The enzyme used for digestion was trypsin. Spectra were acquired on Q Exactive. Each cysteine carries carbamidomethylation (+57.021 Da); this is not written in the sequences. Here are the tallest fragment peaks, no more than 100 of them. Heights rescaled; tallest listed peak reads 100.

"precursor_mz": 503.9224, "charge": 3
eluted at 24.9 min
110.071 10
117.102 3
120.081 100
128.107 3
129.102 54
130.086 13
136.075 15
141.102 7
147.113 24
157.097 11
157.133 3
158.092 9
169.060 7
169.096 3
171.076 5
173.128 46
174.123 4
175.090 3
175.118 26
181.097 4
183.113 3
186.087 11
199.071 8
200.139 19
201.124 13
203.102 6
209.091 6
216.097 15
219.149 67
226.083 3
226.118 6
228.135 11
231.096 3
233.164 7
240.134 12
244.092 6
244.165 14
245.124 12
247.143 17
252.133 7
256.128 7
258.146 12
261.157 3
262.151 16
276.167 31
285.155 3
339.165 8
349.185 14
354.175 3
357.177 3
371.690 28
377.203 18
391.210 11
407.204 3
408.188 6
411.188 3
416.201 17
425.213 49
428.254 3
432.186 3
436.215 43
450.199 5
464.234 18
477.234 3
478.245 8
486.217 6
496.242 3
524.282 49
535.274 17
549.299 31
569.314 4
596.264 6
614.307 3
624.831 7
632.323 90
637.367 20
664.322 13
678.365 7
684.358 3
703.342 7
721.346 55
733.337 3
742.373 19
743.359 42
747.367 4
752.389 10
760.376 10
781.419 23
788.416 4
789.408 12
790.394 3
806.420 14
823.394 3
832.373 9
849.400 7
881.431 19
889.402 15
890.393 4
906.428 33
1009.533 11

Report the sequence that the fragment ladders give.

The precursor ion at m/z 503.9224 carries charge 3+, so its neutral mass is 1508.745 Da.

From a start of water plus a proton (19.018), the y ions read from the C-terminal end:
y1 175.118: +156.100 = R
y2 262.151: +87.033 = S
y3 425.213: +163.062 = Y
y4 524.282: +99.069 = V
y5 637.367: +113.085 = L/I
y6 752.389: +115.022 = D
y7 881.431: +129.042 = E
y8 1009.533: +128.102 = K
Last y -> MH+ (whole peptide): 500.22 = an unassigned stretch

So far the sequence reads <gap 500.22>KEDLVYSR, with masses in place of the unread parts. Leu and Ile weigh the same, so both are written L.

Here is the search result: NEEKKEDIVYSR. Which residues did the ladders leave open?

NEEK accounts for the 500.22 gap (calc. 500.223).
Total: 1508.747 Da calculated, 1508.745 Da from the precursor.

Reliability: very high, 99%
Identified fragments: immonium Y = 136.075, y1-NH3 = 158.092, y1 = 175.118, a2 = 216.097, b2-H2O = 226.083, b2 = 244.092, y2-NH3 = 245.124, y2 = 262.151, y3-H2O = 407.204, y3-NH3 = 408.188, y3 = 425.213, y4 = 524.282, y9²⁺ = 569.314, y10-H2O²⁺ = 624.831, y5 = 637.367, y6 = 752.389, y7 = 881.431, y8 = 1009.533